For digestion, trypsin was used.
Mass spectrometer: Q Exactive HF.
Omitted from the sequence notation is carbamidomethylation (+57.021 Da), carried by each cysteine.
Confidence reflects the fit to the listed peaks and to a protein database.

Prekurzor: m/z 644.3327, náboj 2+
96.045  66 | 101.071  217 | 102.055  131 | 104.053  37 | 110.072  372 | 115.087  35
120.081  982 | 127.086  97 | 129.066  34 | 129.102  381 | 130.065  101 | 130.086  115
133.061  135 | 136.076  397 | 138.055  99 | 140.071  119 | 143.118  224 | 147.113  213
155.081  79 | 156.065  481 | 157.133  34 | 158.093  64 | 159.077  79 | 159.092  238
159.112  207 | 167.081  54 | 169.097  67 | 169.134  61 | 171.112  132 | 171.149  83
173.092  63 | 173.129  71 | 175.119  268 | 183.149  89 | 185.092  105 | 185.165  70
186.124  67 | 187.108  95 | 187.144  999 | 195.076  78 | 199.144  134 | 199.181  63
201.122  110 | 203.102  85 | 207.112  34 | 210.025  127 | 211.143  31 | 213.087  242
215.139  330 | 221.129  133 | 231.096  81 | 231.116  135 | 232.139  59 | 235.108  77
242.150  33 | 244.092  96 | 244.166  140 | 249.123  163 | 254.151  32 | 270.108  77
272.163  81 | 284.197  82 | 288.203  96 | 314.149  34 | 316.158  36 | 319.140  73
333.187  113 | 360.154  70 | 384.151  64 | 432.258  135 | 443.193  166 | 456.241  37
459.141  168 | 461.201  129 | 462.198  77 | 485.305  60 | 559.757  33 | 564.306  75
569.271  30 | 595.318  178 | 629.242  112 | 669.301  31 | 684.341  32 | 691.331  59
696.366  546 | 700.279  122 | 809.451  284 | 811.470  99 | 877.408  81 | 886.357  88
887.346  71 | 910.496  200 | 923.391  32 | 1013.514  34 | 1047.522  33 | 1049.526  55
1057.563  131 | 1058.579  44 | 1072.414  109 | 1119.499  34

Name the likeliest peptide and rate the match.
ETFTLTYVTGR
Conf.: very strong

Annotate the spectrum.
a1 = 102.055, immonium F = 120.081, immonium Y = 136.076, y1-NH3 = 158.093, y1 = 175.119, a2 = 203.102, b2-H2O = 213.087, b2 = 231.096, y2 = 232.139, y3-NH3 = 316.158, y3 = 333.187, b3-H2O = 360.154, y4 = 432.258, b4-H2O = 461.201, y5 = 595.318, y6 = 696.366, y7 = 809.451, y8 = 910.496, y9 = 1057.563

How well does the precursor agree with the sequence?
+0.1 ppm, based on a calculated m/z of 644.3326.

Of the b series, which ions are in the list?
b2.

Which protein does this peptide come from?
Acetyl CoA carboxylase (ACCase-A, Q42793), residues 1736 to 1746 (other genes whose proteins hold it: 3).